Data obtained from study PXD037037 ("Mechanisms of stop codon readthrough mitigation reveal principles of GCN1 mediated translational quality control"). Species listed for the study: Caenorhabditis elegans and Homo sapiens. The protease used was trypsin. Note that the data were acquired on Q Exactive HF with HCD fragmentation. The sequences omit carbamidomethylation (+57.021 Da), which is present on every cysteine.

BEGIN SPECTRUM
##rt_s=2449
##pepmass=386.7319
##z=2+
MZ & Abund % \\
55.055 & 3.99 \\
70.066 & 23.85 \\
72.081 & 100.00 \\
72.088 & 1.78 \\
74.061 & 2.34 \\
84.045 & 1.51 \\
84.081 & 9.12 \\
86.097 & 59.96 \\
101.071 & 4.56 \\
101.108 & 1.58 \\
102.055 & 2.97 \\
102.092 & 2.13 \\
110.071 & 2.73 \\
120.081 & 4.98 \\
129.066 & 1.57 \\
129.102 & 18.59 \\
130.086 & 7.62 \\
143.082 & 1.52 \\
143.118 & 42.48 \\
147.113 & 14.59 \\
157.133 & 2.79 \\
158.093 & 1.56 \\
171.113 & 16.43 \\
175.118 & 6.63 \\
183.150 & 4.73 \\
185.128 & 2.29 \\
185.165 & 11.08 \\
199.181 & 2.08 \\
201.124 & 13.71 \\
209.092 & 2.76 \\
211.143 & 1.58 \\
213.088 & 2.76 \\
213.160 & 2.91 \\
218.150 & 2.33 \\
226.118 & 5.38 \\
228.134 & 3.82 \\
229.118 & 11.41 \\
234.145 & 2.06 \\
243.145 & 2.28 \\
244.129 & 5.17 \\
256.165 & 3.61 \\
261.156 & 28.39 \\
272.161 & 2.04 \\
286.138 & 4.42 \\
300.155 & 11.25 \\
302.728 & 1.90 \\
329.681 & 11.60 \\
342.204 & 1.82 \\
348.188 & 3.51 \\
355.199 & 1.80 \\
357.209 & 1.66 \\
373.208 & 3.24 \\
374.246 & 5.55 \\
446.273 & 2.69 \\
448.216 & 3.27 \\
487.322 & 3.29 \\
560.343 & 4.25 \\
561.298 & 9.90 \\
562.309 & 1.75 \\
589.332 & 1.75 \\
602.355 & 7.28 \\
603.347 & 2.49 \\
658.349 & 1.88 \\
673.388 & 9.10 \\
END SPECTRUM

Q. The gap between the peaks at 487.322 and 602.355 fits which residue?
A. For a gap of 115.033, the match is aspartate (D), with residue mass 115.027.

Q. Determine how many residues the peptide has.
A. 7 amino acid residues.

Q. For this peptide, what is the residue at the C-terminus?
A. The residue is lysine (K).

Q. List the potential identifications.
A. VADLINK
Match confidence: 99%

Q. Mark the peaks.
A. y1+ = 147.11, y2+ = 261.16, y3+ = 374.25, y4+ = 487.32, y5+ = 602.36, y6+ = 673.39, b2+ = 171.11, b3+ = 286.14, y1-H2O+ = 129.10, y1-NH3+ = 130.09, y2-H2O+ = 243.15, y2-NH3+ = 244.13, y3-NH3+ = 357.21, a2+ = 143.12, internal DL-CO = 201.12, internal IN = 228.13, internal DL = 229.12, internal ADL = 300.16, internal DLI = 342.20, immonium V = 72.08, immonium K-NH3 = 84.08, immonium L/I = 86.10, immonium K = 101.11

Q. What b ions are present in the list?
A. b2 and b3.

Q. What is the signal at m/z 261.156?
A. The m/z 261.156 peak is y2+, meaning the last 2 residues (NK), charge 1+.